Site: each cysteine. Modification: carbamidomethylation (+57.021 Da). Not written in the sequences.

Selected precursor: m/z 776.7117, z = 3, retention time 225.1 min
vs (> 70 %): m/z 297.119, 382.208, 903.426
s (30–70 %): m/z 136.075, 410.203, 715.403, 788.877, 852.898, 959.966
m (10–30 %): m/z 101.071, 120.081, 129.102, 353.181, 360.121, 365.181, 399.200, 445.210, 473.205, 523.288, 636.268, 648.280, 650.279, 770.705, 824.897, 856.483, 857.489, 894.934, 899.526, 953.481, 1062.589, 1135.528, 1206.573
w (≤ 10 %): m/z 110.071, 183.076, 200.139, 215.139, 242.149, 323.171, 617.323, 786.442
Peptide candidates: {"[-17.0265]-QANILTGAPCLAHLEEEVHDK": "fairly confident"}
Precursor error: -3.6 ppm | Bond coverage: 9 of 20 | From protein: Serine/threonine-protein kinase/endoribonuclease IRE2 (ERN2, Q76MJ5) | Species: Homo sapiens | Residues whose order the peaks leave open: Q1-A2, G7-A8, P9-L11, H13-V18, H19-K21
Fragment matches:
903.426,y16^2
297.119,b3
382.208,a4
852.898,y15^2
788.877,y13^2
410.203,b4
959.966,y17^2
1135.528,y9
101.071,immonium Q
523.288,b5
399.200,y3
129.102,y1-H2O
770.705,p-H2O^3
1206.573,y10
183.076,b2
215.139,internal LT
110.071,immonium H

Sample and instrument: Sample: Homo sapiens. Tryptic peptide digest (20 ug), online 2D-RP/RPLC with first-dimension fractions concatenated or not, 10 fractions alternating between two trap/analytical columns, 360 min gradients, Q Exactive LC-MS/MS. Experimental condition: fraction: 06. Enzyme: trypsin. Fragmented using HCD.